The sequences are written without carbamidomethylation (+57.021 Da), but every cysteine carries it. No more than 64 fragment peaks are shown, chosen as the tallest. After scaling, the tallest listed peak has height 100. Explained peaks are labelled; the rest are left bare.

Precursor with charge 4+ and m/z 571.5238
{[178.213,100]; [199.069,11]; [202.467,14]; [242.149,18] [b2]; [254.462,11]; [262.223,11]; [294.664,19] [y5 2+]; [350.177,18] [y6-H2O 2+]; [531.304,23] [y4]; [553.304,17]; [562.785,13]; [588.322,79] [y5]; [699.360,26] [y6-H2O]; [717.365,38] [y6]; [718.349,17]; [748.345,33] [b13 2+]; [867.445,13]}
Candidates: {"LQQQQRPEDAEDGAEGGGK(gg)R": 0.90}
PTMs: a diglycine remnant of ubiquitin on K19; Elemental formula: C90H147N33O37; Monoisotopic mass: 2282.0636 Da; Explained intensity: 55%; Bond coverage: 5 of 19; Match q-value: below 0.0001; Organism: Homo sapiens; Precursor neutral mass: 2282.066 Da; Residues the ladder does not order: L1-Q2, Q3-G13, G17-R20

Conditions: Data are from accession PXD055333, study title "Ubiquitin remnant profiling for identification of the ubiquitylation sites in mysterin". The material is from Homo sapiens. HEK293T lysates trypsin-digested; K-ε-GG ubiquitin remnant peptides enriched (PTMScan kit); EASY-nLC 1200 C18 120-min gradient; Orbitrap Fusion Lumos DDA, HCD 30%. Sample conditions: strain: HEK293T; material: cells; extract: K-ε-GG ubiquitin remnant peptide enrichment. Cleaved with trypsin. The instrument in this experiment was Orbitrap Fusion Lumos; ions were fragmented by HCD.